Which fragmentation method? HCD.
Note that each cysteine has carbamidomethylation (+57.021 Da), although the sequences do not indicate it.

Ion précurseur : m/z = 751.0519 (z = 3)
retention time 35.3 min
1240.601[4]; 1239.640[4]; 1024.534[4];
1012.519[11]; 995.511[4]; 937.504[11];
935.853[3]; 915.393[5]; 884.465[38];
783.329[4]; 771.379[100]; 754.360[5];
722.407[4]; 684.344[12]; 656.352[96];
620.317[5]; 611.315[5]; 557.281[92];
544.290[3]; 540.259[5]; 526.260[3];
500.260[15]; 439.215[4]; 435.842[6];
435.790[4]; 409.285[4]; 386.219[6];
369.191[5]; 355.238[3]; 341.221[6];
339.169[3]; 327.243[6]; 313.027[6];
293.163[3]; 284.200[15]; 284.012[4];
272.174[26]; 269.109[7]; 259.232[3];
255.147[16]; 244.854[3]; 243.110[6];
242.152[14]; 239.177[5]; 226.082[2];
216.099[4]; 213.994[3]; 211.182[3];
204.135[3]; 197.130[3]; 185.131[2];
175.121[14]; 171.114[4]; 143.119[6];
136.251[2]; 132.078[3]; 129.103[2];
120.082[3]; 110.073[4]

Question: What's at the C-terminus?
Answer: Arginine [R].

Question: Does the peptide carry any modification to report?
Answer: No.

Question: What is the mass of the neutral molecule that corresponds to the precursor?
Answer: (m/z − 1.00728) × 3 = 2250.134 Da.

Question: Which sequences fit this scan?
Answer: LGLAVMHSQSTNQLDVGNNPR (prob. 99%)

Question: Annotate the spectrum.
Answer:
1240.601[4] unknown; 1239.640[4] b12; 1024.534[4] b10;
1012.519[11] y9; 995.511[4] y9-NH3; 937.504[11] b9;
935.853[3] unknown; 915.393[5] unknown; 884.465[38] y8;
783.329[4] unknown; 771.379[100] y7; 754.360[5] y7-NH3;
722.407[4] b7; 684.344[12] b13 2+; 656.352[96] y6;
620.317[5] b12 2+; 611.315[5] b12-H2O 2+; 557.281[92] y5;
544.290[3] unknown; 540.259[5] y5-NH3; 526.260[3] unknown;
500.260[15] y4; 439.215[4] internal AVMH; 435.842[6] unknown;
435.790[4] unknown; 409.285[4] unknown; 386.219[6] y3;
369.191[5] y3-NH3; 355.238[3] b4; 341.221[6] internal GLAV;
339.169[3] unknown; 327.243[6] a4; 313.027[6] unknown;
293.163[3] unknown; 284.200[15] b3; 284.012[4] unknown;
272.174[26] y2; 269.109[7] internal MH; 259.232[3] unknown;
255.147[16] y2-NH3; 244.854[3] unknown; 243.110[6] internal NQ;
242.152[14] internal QL; 239.177[5] unknown; 226.082[2] unknown;
216.099[4] internal SQ; 213.994[3] unknown; 211.182[3] unknown;
204.135[3] unknown; 197.130[3] unknown; 185.131[2] internal LA;
175.121[14] y1; 171.114[4] b2; 143.119[6] a2;
136.251[2] unknown; 132.078[3] unknown; 129.103[2] unknown;
120.082[3] unknown; 110.073[4] imm H

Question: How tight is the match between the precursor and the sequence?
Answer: Since the calculated m/z is 751.0464, the error works out to +7.3 ppm.